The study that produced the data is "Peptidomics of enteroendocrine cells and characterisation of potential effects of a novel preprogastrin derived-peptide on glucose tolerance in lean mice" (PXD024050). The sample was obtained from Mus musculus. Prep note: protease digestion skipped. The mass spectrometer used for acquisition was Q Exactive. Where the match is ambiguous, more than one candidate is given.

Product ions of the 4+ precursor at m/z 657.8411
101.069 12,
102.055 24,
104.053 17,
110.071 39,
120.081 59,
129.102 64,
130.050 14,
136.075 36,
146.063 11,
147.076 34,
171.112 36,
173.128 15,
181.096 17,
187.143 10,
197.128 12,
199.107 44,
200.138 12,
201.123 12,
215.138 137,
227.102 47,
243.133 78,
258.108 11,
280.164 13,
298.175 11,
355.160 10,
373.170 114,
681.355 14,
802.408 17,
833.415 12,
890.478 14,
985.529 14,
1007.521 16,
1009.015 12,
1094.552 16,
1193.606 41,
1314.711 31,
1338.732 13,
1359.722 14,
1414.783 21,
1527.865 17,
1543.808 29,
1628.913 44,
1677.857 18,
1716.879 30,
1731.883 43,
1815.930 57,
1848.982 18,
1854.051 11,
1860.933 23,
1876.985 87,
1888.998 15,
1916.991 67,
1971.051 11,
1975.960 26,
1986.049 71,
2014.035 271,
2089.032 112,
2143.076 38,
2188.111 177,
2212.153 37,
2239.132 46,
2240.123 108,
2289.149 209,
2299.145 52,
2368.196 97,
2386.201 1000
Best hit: LEPTVIDEVRTGTYRQLFHPEQ (90%)
Molecular formula: C117H182N32O37
Precursor error: +0.4 ppm
Matched intensity: 69%
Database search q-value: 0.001
Residues the ladder does not order: L1-E2, V9-H19, P20-E21
Labelled peaks: 147.076 y1; 373.170 y3; 1731.883 y14; 1860.933 y15; 1975.960 y16; 2089.032 y17; 2188.111 y18; 1094.552 y18(2+); 2289.149 y19; 2386.201 y20; 1193.606 y20(2+); 243.133 b2; 130.050 y1-NH3; 258.108 y2-H2O; 355.160 y3-H2O; 2368.196 y20-H2O; 2239.132 b19-NH3; 215.138 a2; 171.112 internal-PT-CO; 173.128 internal-TV-CO; 181.096 internal-PT-H2O; 199.107 internal-PT; 201.123 internal-TV; 227.102 internal-EP; 280.164 internal-PTV-H2O; 298.175 internal-PTV; 101.069 imm Q; 102.055 imm E; 110.071 imm H; 120.081 imm F; 136.075 imm Y; 2240.123 b19-NH3 M+1